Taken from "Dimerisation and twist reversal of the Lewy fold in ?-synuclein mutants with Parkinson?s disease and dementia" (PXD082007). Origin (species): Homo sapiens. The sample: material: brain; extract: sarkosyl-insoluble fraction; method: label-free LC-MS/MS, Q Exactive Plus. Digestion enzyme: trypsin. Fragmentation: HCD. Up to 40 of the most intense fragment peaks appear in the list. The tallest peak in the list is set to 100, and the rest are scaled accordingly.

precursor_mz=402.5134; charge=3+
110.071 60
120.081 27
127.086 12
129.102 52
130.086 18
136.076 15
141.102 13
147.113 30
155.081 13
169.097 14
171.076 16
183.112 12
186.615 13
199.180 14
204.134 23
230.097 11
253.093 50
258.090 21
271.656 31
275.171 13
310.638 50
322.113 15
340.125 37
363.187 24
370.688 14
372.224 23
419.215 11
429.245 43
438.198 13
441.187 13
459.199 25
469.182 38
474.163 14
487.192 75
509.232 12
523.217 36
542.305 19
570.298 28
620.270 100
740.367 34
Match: HDSFVPC[Carbamidomethyl]SEK, probability 99%
Modified residues: carbamidomethylation on C7
Elemental formula: C51H76N14O18S
Error: +0.1 ppm
Bonds covered: 7 of 9
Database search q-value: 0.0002
Protein match: ARF GTPase-activating protein GIT1 (GIT1, Q9Y2X7)
Position in protein: 668-677
Residues the ladder does not order: H1-D2, S8-E9
Explained peaks: 147.113 [y1] | 363.187 [y3] | 523.217 [y4] | 620.270 [y5] | 310.638 [y5²⁺] | 253.093 [b2] | 340.125 [b3] | 487.192 [b4] | 129.102 [y1-H2O] | 130.086 [y1-NH3] | 322.113 [b3-H2O] | 469.182 [b4-H2O] | 459.199 [a4] | 230.097 [PC[Carbamidomethyl]-CO internal] | 258.090 [PC[Carbamidomethyl] internal] | 474.163 [PC[Carbamidomethyl]SE internal] | 110.071 [H immonium] | 120.081 [F immonium]